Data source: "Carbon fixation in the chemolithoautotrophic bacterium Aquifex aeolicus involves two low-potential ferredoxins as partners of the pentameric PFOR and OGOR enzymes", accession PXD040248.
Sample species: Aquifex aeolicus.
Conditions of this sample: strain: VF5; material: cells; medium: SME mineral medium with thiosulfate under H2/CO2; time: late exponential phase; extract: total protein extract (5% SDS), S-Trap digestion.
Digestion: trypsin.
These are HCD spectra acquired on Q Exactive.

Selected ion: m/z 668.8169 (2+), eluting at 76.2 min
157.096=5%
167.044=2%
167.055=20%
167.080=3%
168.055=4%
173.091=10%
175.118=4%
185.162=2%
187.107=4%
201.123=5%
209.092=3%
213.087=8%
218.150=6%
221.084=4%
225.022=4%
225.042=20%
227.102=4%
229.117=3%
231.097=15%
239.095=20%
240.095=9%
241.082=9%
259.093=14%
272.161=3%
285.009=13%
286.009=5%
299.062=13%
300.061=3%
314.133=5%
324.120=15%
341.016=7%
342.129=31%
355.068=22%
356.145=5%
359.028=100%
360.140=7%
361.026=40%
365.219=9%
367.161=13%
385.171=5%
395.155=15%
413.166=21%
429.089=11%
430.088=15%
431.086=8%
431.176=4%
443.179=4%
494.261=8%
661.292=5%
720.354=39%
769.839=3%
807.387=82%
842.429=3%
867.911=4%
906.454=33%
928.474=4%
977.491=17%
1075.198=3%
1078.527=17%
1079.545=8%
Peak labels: y2 at 218.150, y3 at 365.219, y4 at 494.261, y6 at 720.354, y7 at 807.387, y8 at 906.454, y9 at 977.491, b2 at 259.093, b3 at 360.140, b4 at 431.176, y2-NH3 at 201.123, b2-H2O at 241.082, b3-H2O at 342.129, b4-H2O at 413.166, a2 at 231.097, int(TA) at 173.091, int(VS) at 187.107, int(PE-H2O) at 209.092, int(PE) at 227.102, int(TAV) at 272.161, int(SPE) at 314.133, int(PEE) at 356.145, int(SPEE) at 443.179
Ranked matches:
* EETAVSPEEFAK, 0.99
Molecular formula: C58H89N13O23; Calculated mass: 1335.6194 Da; Bond coverage: 8 of 11; Observed mass: 1335.619 Da; Order not shown by the fragments: P7-E8, A11-K12